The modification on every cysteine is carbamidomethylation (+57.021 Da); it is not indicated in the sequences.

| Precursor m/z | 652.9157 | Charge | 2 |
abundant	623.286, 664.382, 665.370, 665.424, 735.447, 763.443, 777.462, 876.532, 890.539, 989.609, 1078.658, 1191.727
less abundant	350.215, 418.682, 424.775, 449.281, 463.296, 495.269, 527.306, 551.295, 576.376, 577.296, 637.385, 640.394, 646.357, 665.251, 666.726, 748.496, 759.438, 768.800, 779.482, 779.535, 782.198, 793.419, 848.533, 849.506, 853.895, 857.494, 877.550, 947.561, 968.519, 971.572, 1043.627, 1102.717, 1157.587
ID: ILGGSVLHLVLAL
Confidence in the match: very high, 99%
Calculated mass: 1303.8228 Da
Explained intensity: 37%
Cleavages seen: 8 of 12
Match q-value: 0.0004
Stretches of unproven order: G3-V6, A12-L13
Assigned peaks:
mz,ion
350.215,VLH internal
527.306,b6
640.394,b7
665.424,y6
759.438,b8-H2O
777.462,b8
890.539,b9
989.609,b10
1078.658,y11
1102.717,b11
1191.727,y12

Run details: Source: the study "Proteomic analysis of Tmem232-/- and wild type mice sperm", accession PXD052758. The biological source of the sample is Mus musculus. Sample conditions: material: sperm from caudal epididymis; time: 8 weeks old; multiplexed genotypes: Tmem232 knockout and wild type. The proteins underwent trypsin digestion. Instrument | timsTOF Pro. Fragment m/z values are singly charged equivalents where a charge could be assigned, and as recorded otherwise.